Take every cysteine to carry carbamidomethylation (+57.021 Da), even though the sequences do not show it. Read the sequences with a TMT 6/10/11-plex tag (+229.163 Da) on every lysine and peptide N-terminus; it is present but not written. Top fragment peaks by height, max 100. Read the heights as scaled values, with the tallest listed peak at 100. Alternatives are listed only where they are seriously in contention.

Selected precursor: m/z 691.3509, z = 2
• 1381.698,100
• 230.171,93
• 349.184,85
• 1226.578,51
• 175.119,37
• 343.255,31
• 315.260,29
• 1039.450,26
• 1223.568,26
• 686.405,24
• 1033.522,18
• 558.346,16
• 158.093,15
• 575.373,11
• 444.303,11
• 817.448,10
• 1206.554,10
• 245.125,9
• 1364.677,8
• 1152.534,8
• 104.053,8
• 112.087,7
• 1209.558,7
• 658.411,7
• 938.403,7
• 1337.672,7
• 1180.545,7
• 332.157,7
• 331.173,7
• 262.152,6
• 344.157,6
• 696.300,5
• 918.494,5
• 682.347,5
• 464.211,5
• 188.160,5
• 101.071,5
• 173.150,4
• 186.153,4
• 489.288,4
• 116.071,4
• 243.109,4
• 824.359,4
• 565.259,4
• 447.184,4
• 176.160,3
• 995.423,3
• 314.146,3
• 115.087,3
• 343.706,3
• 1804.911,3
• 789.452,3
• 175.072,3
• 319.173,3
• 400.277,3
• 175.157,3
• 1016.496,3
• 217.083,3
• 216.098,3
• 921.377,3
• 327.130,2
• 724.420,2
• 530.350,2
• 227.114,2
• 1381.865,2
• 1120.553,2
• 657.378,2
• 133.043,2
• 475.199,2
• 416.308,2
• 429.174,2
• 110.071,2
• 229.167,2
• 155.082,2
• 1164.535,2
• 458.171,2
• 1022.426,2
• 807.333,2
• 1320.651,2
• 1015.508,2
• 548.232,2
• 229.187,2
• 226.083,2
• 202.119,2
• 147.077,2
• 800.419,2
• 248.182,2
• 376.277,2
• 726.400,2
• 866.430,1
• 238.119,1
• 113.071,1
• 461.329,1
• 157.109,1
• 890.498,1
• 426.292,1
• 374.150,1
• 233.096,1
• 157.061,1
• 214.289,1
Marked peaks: 101.071 -> imm Q | 104.053 -> imm M | 112.087 -> imm R-NH3 | 147.077 -> int(SS-CO) | 157.061 -> int(SS-H2O) | 157.109 -> y1-H2O | 158.093 -> y1-NH3 | 175.072 -> int(SS) | 175.119 -> y1 | 216.098 -> int(TN) | 217.083 -> int(TD) | 230.171 -> whole tag | 233.096 -> int(MT) | 243.109 -> int(NQ) | 245.125 -> y2-NH3 | 262.152 -> y2 | 315.260 -> a1 | 331.173 -> y3-H2O | 332.157 -> y3-NH3 | 343.255 -> b1 | 344.157 -> int(TNQ) | 349.184 -> y3 | 374.150 -> int(NQM) | 416.308 -> a2 | 426.292 -> b2-H2O | 444.303 -> b2 | 447.184 -> y4-NH3 | 464.211 -> y4 | 475.199 -> int(TNQM) | 530.350 -> a3 | 548.232 -> y5-NH3 | 558.346 -> b3 | 565.259 -> y5 | 658.411 -> a4 | 682.347 -> p-H2O++ | 686.405 -> b4 | 696.300 -> y6 | 789.452 -> a5 | 800.419 -> b5-NH3 | 807.333 -> y7-NH3 | 817.448 -> b5 | 824.359 -> y7 | 890.498 -> a6 | 918.494 -> b6 | 921.377 -> y8-NH3 | 938.403 -> y8 | 1015.508 -> b7-H2O | 1016.496 -> b7-NH3 | 1022.426 -> y9-NH3 | 1033.522 -> b7 | 1039.450 -> y9 | 1120.553 -> b8 | 1381.698 -> p
Matches:
- ITNQMTDSSR - 99%
Mods: only the fixed ones | Elemental formula: C52[13C]4H97N16[15N]O21S | Mass error: +0.2 ppm | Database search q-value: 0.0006 | Source protein: Disheveled-associated activator of morphogenesis 1 (DAAM1, Q9Y4D1) | Protein positions: 1060-1069 | Protein's organism: Homo sapiens

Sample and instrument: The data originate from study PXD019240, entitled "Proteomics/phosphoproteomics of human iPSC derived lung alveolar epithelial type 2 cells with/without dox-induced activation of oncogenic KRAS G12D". The sample was sourced from Homo sapiens. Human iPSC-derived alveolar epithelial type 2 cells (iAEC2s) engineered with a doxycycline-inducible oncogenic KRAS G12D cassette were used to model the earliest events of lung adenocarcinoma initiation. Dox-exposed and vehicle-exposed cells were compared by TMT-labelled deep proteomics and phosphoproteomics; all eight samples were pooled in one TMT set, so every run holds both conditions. Conditions of this sample: strain: iPSC line with NKX2-1 GFP and SFTPC tdTomato reporters; material: iPSC-derived alveolar epithelial type 2 cells; genotype: doxycycline-inducible KRAS G12D in AAVS1; extract: whole proteome; tmt mix: doxycycline vs vehicle. Protease: trypsin. MS used: Q Exactive HF-X. The peak lists were processed by MaxQuant, which moves fragments of known charge to their 1+ m/z.